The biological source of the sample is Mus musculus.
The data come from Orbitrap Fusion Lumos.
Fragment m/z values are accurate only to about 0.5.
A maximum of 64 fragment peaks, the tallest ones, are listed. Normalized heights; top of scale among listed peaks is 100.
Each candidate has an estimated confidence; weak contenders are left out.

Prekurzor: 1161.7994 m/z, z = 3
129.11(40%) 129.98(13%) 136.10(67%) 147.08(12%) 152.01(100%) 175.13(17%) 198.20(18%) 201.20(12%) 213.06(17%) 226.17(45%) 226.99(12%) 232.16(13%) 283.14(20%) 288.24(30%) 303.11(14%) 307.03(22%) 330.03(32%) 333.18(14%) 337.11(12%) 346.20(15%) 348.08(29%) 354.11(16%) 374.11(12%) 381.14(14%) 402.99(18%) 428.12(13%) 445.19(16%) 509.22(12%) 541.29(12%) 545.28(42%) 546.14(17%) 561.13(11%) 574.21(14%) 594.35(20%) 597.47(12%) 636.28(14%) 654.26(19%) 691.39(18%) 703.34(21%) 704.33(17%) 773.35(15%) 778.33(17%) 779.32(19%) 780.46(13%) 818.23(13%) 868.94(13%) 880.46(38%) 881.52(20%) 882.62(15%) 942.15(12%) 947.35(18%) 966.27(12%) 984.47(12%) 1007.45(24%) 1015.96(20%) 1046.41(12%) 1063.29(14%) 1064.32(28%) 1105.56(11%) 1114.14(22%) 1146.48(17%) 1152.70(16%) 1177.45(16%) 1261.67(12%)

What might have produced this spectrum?
RGS(ph)PGGVEM(ox)NVELPQQEGDDDDDEDEEAAAGR, 0.99

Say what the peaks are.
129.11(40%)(a1) 129.98(13%)(?) 136.10(67%)(?) 147.08(12%)(?) 152.01(100%)(y3^2) 175.13(17%)(y1) 198.20(18%)(?) 201.20(12%)(?) 213.06(17%)(?) 226.17(45%)(?) 226.99(12%)(?) 232.16(13%)(y2) 283.14(20%)(b3-H3PO4) 288.24(30%)(?) 303.11(14%)(y3) 307.03(22%)(?) 330.03(32%)(?) 333.18(14%)(?) 337.11(12%)(?) 346.20(15%)(b7^2) 348.08(29%)(?) 354.11(16%)(?) 374.11(12%)(y4) 381.14(14%)(b3) 402.99(18%)(?) 428.12(13%)(?) 445.19(16%)(y5) 509.22(12%)(?) 541.29(12%)(b10^2) 545.28(42%)(?) 546.14(17%)(?) 561.13(11%)(?) 574.21(14%)(y6) 594.35(20%)(?) 597.47(12%)(?) 636.28(14%)(?) 654.26(19%)(?) 691.39(18%)(b7) 703.34(21%)(y7) 704.33(17%)(?) 773.35(15%)(?) 778.33(17%)(?) 779.32(19%)(?) 780.46(13%)(?) 818.23(13%)(y8) 868.94(13%)(?) 880.46(38%)(?) 881.52(20%)(?) 882.62(15%)(?) 942.15(12%)(?) 947.35(18%)(y9) 966.27(12%)(?) 984.47(12%)(?) 1007.45(24%)(?) 1015.96(20%)(?) 1046.41(12%)(?) 1063.29(14%)(?) 1064.32(28%)(b10-NH3) 1105.56(11%)(?) 1114.14(22%)(?) 1146.48(17%)(?) 1152.70(16%)(y21^2) 1177.45(16%)(y11) 1261.67(12%)(?)

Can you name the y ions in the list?
y1, y2, y3, y4, y5, y6, y7, y8, y9, y11 and y21.

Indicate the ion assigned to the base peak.
The peak at m/z 152.01 is the ion y3^2, which here means the last 3 residues (AGR), charge 2+.